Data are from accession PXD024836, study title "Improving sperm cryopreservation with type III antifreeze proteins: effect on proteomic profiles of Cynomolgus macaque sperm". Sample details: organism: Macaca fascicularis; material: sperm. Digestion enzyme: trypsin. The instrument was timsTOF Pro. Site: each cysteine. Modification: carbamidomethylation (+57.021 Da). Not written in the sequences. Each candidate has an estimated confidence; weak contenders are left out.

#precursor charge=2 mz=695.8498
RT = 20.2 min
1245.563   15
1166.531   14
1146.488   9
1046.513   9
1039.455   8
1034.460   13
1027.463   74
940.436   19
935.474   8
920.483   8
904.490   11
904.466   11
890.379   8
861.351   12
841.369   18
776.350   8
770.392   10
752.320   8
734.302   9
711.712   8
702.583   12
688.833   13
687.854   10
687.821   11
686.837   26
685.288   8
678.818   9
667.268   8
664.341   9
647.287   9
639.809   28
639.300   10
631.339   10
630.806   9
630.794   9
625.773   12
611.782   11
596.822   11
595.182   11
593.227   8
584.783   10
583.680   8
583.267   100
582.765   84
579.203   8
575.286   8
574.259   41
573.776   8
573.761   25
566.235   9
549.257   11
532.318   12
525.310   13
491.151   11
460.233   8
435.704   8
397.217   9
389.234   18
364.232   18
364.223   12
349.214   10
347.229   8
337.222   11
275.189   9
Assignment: ILHSVYECIEK, probability 0.99
PTMs: only the fixed ones; Molecular formula: C62H99N15O19S; Calculated monoisotopic mass: 1389.6962 Da; Intensity explained: 48%; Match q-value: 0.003; Order not fixed by the main ion series: Y6-E7, I9-K11
Interpreted peaks: y3 at 389.234; y4 at 549.257; y6 at 841.369; y7 at 940.436; y8 at 1027.463; y9(2+) at 582.765; y10(2+) at 639.300; b3 at 364.232; y9-H2O(2+) at 573.761; y9-NH3(2+) at 574.259; y10-NH3(2+) at 630.794; b5-H2O at 532.318; parent-H2O(2+) at 686.837; y9(2+) M+1 at 583.267